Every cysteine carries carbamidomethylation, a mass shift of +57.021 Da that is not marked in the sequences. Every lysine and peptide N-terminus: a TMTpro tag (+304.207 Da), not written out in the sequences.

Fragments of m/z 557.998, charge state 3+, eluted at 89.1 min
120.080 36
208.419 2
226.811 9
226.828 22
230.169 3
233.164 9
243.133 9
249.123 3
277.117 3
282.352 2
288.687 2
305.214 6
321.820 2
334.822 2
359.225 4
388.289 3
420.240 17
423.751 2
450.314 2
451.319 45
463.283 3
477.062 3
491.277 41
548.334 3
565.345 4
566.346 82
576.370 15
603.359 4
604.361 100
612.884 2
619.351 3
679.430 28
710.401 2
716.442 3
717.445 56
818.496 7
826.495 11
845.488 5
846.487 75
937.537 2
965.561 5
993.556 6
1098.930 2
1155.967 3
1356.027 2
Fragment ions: 451.319 y1+; 566.346 y2+; 679.430 y3+; 826.495 y4+; 420.240 b1+; 491.277 b2+; 604.361 b3+; 717.445 b4+; 846.487 b5+; 993.556 b6+; 548.334 y2-H2O+; 937.537 y5-H2O+; 463.283 a2+; 576.370 a3+; 818.496 a5+; 965.561 a6+; 243.133 internal-LE; 249.123 internal-EF-CO; 277.117 internal-EF; 120.080 Imm-F; 305.214 intact tag
Top hit: DAILEFLN[+0.9840]K (confidence 99%)
Modifications: deamidation on N8; Matched intensity: 85%; Bonds covered: 8 of 8; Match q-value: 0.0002; Species: Bdellovibrio bacteriovorus; Precursor neutral mass: 1670.972 Da; Order not fixed by the main ion series: none

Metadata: The proteins underwent trypsin digestion. What were the spectra measured on? Orbitrap Fusion Lumos.